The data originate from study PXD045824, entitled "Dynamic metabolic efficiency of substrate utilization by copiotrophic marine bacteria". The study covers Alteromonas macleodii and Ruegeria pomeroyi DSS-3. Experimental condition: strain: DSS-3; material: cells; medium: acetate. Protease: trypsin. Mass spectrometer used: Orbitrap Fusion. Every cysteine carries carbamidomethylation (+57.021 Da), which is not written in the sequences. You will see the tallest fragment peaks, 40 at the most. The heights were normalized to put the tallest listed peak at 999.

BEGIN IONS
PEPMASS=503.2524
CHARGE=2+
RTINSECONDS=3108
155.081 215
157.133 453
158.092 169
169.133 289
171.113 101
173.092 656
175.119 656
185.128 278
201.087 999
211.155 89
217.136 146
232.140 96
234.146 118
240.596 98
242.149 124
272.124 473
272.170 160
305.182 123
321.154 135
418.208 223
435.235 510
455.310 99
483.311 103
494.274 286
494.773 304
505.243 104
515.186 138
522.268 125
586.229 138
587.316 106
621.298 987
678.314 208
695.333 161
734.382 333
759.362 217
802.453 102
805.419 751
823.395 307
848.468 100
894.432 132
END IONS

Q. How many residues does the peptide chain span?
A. 9 amino acid residues.

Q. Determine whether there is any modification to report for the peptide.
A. No.

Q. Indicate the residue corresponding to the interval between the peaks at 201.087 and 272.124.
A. The gap is 71.037, which matches alanine (A), residue mass 71.037.

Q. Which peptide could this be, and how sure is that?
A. AEALGEPYR, probability 0.99

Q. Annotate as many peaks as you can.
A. [(157.133, "int(AL-CO)"), (158.092, "y1-NH3"), (171.113, "int(LG)"), (173.092, "a2"), (175.119, "y1"), (185.128, "int(AL)"), (201.087, "b2"), (242.149, "int(ALG)"), (272.124, "b3"), (321.154, "y2-NH3"), (418.208, "y3-NH3"), (435.235, "y3"), (621.298, "y5"), (734.382, "y6"), (805.419, "y7")]

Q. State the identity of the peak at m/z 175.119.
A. m/z 175.119, ion y1, the last residue (R), charge 1+.

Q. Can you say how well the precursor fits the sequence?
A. We calculate m/z 503.2536, so the error is -2.4 ppm.

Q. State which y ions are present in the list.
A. y1, y3, y5, y6 and y7.

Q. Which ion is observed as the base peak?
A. m/z 201.087 = b2; the first 2 residues (AE), charge 1+.